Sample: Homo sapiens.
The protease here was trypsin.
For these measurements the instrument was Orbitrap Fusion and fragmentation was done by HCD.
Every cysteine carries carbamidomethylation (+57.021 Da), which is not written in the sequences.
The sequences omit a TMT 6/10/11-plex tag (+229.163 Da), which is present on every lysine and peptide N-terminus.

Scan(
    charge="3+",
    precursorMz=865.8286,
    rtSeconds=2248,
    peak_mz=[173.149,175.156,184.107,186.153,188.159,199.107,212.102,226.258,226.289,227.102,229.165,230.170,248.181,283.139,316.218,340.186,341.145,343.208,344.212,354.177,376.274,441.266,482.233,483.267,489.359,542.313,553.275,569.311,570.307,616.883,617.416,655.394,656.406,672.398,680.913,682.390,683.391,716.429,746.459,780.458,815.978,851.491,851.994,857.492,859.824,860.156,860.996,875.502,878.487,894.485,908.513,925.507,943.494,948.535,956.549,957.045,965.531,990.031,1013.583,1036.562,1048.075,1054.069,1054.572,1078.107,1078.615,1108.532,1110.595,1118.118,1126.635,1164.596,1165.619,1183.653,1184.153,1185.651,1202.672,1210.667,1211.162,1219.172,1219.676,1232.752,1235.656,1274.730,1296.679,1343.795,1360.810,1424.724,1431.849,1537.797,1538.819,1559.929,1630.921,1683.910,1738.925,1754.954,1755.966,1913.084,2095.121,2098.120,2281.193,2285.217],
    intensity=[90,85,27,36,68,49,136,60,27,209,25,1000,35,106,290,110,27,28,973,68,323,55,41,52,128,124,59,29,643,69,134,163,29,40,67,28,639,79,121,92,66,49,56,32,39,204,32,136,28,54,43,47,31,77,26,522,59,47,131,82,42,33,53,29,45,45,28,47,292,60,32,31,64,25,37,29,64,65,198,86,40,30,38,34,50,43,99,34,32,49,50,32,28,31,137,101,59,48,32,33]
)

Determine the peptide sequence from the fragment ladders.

The precursor m/z of 865.8286 at charge 3+ translates to a neutral mass of 2594.464 Da.

The y series is read from the C-terminus and starts from water plus a proton (19.018):
y1 376.274: +357.256 = K(+229.16)
y2 489.359: +113.085 = L/I
y3 617.416: +128.057 = Q
y4 746.459: +129.043 = E
y5 875.502: +129.043 = E
y6 1232.752: +357.250 = K(+229.16)
y7 1360.810: +128.058 = Q
y8 1431.849: +71.039 = A
y? 1913.084: +481.235 = an open gap
End of the y ladder to MH+: 682.39 = an open gap

b-ion series, N-terminus onward, starting at 1.007 (a proton):
b1 344.212: +343.205 = N with the terminal +229.16
b2 441.266: +97.054 = P
b3 570.307: +129.041 = E
b4 683.391: +113.084 = L/I
b6 894.485: +211.094 = a gap consistent with N + P
b7 965.531: +71.046 = A
b8 1036.562: +71.031 = A
b10 1235.656: +199.094 = a gap consistent with A + Q

Joining the ladders at b 1036.562 and y 1431.849: 128.07 = Q

These singly charged ions give only part of the sequence: NPEL[211.094 Da]AAQAQKEEQLK. I and L are not distinguished.

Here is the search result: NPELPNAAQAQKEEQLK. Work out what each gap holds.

211.094 Da is PN, whose residues add up to 211.096.
The whole peptide comes to 2594.464 Da, against 2594.464 measured.

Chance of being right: 0.99
Fragment ions: 184.107 int. PN-CO, 199.107 int. PE-CO, 212.102 int. PN, 227.102 int. PE, 230.170 cleaved tag, 283.139 int. PNA, 316.218 a1, 340.186 int. PEL, 344.212 b1, 354.177 int. PNAA, 376.274 y1, 441.266 b2, 482.233 int. PNAAQ, 489.359 y2, 542.313 a3, 553.275 b3-NH3, 570.307 b3, 616.883 y6^2, 617.416 y3, 655.394 a4, 672.398 y7-NH3^2, 680.913 y7^2, 683.391 b4, 716.429 y8^2, 746.459 y4, 815.978 y10^2, 851.491 y11^2, 851.994 b12-H2O^2, 857.492 y5-H2O, 859.824 prec-H2O^3, 860.156 prec-NH3^3, 860.996 b12^2, 875.502 y5, 894.485 b6, 908.513 y12^2, 925.507 b13^2, 948.535 y13-NH3^2, 957.045 y13^2, 965.531 b7, 990.031 b14^2, 1013.583 y14^2, 1036.562 b8, 1054.069 b15^2, 1054.572 b15^2+i, 1078.107 y15^2, 1078.615 y15^2+i, 1110.595 b16^2, 1118.118 y16-NH3^2, 1126.635 y16^2, 1232.752 y6, 1235.656 b10, 1343.795 y7-NH3, 1360.810 y7, 1431.849 y8, 1559.929 y9, 1913.084 y13